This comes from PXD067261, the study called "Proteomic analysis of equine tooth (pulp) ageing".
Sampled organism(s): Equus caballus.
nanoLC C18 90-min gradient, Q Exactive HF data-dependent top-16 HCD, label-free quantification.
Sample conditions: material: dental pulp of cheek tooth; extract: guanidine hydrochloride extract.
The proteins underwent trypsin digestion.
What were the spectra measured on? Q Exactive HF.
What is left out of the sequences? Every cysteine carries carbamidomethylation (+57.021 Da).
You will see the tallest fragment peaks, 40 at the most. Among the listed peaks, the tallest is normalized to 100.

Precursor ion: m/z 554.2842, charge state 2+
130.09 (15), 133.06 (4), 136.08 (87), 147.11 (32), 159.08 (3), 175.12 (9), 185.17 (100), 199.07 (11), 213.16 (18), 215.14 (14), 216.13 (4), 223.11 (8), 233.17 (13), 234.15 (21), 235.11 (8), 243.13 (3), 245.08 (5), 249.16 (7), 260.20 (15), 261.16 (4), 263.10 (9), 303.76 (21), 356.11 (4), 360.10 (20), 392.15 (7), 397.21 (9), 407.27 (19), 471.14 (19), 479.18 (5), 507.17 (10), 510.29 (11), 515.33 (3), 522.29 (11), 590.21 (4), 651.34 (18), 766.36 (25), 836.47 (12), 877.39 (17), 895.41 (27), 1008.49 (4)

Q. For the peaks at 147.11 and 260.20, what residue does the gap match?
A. A difference of 113.09 is observed; it matches leucine or isoleucine (L/I), residue mass 113.08.

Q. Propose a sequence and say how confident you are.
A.
- VLEN[+0.9840]EDFLK [99%]

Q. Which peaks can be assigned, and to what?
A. 130.09 = y1-NH3, 147.11 = y1, 185.17 = a2, 213.16 = b2, 215.14 = int. LE-CO, 233.17 = int. FL-CO, 235.11 = int. DF-CO, 243.13 = int. LE, 245.08 = int. EN[+0.9840], 260.20 = y2, 261.16 = int. FL, 263.10 = int. DF, 360.10 = int. N[+0.9840]ED, 392.15 = int. EDF, 407.27 = y3, 507.17 = int. N[+0.9840]EDF, 522.29 = y4, 651.34 = y5, 766.36 = y6, 877.39 = y7-H2O, 895.41 = y7, 1008.49 = y8

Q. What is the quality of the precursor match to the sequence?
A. Theoretical m/z 554.2821; mass error +3.9 ppm.